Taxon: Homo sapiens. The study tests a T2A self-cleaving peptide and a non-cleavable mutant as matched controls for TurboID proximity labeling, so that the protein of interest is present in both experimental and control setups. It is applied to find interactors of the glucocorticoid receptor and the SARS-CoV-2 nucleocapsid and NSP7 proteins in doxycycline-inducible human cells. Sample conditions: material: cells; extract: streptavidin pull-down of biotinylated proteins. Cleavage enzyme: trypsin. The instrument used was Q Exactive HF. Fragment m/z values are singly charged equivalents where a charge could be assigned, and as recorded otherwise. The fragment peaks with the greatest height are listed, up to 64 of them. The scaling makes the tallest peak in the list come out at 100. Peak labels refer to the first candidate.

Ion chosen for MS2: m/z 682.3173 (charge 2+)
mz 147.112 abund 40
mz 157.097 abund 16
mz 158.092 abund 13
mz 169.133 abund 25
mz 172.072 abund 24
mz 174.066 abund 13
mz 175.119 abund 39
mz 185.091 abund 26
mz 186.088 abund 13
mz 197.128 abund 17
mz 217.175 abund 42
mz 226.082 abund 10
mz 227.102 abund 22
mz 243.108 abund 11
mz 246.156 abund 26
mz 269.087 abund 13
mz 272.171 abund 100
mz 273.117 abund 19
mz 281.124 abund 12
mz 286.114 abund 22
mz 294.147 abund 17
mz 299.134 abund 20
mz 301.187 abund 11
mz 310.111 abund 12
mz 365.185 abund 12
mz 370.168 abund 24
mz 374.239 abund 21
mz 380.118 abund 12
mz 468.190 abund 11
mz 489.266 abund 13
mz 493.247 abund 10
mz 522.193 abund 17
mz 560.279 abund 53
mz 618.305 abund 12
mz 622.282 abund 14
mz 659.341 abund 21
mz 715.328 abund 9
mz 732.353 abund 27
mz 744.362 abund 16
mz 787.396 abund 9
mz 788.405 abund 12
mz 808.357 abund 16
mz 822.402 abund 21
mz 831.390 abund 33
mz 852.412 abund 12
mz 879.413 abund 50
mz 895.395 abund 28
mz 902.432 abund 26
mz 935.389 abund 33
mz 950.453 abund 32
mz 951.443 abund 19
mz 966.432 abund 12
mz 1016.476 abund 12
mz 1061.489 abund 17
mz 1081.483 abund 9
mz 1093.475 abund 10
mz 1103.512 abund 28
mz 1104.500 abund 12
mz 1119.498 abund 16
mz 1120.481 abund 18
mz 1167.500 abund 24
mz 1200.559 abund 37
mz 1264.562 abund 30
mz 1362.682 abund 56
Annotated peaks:
- y1, 147.11
- a2, 169.13
- b2, 197.13
- y2, 294.15
- y3-CH4SO, 301.19
- y3, 365.19
- y4, 493.25
- y5, 622.28
- y6-CH4SO, 744.36
- y6, 808.36
- y7, 895.40
- y8-CH4SO, 902.43
- y8, 966.43
- y9-CH4SO, 1016.48
- y10-CH4SO, 1103.51
- y10, 1167.50
- y11-CH4SO, 1200.56
- y11, 1264.56
Best hit: VPSNASWEQAM(+15.99)K, 99%
Modified residues: oxidation on M11 | Formula: C58H90N16O20S | Monoisotopic mass: 1362.6238 Da | Bonds covered: 10 of 11 | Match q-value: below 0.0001 | Precursor neutral mass: 1362.620 Da | Order not fixed by the main ion series: S3-N4
Probable second peptide in the scan: NGNQAFNEDNLK, 2+, precursor 682.32. Ions: b2 172.07, b3 286.11, y3 374.24, y4 489.27, y5 618.31, y6 732.35, y7 879.41, y8 950.45